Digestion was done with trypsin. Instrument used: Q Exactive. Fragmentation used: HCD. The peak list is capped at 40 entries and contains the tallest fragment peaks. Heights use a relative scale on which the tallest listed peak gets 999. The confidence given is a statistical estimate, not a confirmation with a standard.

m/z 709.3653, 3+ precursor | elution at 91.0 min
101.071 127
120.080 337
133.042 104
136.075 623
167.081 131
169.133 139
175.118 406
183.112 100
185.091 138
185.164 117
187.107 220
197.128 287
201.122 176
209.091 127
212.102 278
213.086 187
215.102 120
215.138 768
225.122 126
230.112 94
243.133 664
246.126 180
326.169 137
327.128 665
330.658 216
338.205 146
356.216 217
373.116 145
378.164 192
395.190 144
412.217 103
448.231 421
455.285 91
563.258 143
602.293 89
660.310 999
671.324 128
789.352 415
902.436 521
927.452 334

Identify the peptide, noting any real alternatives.
1. ELIVTTQPNDILEPDC[Carbamidomethyl]IR (0.99)

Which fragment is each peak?
175.118 [y1]; 448.231 [y3]; 563.258 [y4]; 660.310 [y5]; 330.658 [y5 2+]; 789.352 [y6]; 902.436 [y7]; 671.324 [y11 2+]; 243.133 [b2]; 356.216 [b3]; 455.285 [b4]; 225.122 [b2-H2O]; 338.205 [b3-H2O]; 215.138 [a2]; 183.112 [int. VT-H2O]; 185.091 [int. PD-CO]; 201.122 [int. VT]; 212.102 [int. PN]; 213.086 [int. PD]; 230.112 [int. TQ]; 327.128 [int. PND]; 373.116 [int. PDC[Carbamidomethyl]]; 101.071 [Q immonium]; 133.042 [C(cam) immonium]

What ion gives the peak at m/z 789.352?
m/z 789.352 is y6: the last 6 residues (EPDCIR), charge 1+.